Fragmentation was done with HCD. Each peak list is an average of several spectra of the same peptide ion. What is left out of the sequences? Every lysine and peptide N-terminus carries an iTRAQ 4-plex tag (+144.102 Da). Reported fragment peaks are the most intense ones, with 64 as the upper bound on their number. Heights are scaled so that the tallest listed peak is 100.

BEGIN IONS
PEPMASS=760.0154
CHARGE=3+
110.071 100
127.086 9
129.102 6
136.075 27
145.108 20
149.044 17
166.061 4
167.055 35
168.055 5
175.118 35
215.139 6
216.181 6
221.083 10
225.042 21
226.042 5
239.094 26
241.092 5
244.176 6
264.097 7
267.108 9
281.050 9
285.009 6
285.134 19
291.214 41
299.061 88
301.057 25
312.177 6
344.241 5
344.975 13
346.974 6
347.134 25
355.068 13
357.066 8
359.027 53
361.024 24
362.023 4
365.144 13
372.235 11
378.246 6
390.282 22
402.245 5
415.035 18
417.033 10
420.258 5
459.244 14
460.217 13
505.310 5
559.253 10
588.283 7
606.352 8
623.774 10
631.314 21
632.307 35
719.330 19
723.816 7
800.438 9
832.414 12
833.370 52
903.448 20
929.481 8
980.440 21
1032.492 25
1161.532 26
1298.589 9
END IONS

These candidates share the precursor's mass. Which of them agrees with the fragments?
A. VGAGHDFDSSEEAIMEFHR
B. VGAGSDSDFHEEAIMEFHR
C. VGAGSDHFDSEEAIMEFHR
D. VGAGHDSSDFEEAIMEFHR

Option B. The matched b and y ions number 14 for A, 18 for B, 15 for C and 14 for D.

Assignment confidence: firm
Peak labels: [(110.071, "immonium H"), (145.108, "intact tag"), (175.118, "y1"), (216.181, "a1"), (244.176, "b1"), (312.177, "y2"), (344.241, "a3"), (372.235, "b3"), (459.244, "y3"), (559.253, "b10++"), (588.283, "y4"), (623.774, "b11++"), (631.314, "b6"), (719.330, "y5"), (723.816, "b13++"), (832.414, "y6"), (833.370, "b8"), (903.448, "y7"), (980.440, "b9"), (1032.492, "y8"), (1161.532, "y9"), (1298.589, "y10")]